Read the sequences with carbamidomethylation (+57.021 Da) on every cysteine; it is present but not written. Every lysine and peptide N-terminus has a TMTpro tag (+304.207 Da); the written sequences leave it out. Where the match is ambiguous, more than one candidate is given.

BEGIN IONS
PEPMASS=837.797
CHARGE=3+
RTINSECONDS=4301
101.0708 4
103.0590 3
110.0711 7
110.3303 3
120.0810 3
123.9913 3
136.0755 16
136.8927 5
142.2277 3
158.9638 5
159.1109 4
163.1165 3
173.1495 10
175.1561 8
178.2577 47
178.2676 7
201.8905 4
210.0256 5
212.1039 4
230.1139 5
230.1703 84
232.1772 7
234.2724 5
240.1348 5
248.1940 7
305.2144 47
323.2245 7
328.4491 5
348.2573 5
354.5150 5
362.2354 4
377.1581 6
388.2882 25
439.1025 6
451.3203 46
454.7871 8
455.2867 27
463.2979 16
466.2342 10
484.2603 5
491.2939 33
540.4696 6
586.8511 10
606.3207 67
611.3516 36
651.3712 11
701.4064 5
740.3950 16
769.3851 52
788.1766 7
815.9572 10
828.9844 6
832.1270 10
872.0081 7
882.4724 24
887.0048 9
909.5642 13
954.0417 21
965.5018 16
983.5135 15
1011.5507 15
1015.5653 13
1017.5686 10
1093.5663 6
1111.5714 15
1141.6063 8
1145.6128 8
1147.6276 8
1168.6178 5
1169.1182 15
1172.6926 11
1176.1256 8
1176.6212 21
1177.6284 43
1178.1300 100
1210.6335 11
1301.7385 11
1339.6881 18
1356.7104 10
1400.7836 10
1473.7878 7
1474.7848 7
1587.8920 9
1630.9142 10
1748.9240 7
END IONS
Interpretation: WDYLTQVEKECK
Posterior probability: 99%
Modified residues: only the fixed ones | Formula: C95[13C]21H182N20[15N]6O32S | Monoisotopic mass: 2510.3661 Da | Cleavages seen: 11 of 11 | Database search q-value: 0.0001 | Source protein: Calcyclin-binding protein (Cacybp, Q9CXW3) | Location: 164-175 | Neutral mass: 2510.369 Da
Peaks accounted for: 101.0708 = immonium Q, 136.0755 = immonium Y, 305.2144 = cleaved tag, 451.3203 = y1, 463.2979 = a1, 491.2939 = b1, 586.8511 = y4 2+, 606.3207 = b2, 611.3516 = y2, 651.3712 = y5 2+, 740.3950 = y3, 769.3851 = b3, 832.1270 = precursor-NH3 3+, 872.0081 = y9 2+, 882.4724 = b4, 965.5018 = b5-H2O, 983.5135 = b5, 1093.5663 = b6-H2O, 1111.5714 = b6, 1172.6926 = y4, 1210.6335 = b7, 1301.7385 = y5, 1339.6881 = b8

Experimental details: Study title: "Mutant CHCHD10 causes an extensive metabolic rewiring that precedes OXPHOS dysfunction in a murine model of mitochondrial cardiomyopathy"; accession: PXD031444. Sample source (organism): Mus musculus. Conditions of this sample: material: heart. The proteins were cleaved with trypsin. Instrument: Orbitrap Fusion Lumos (fragmentation by HCD).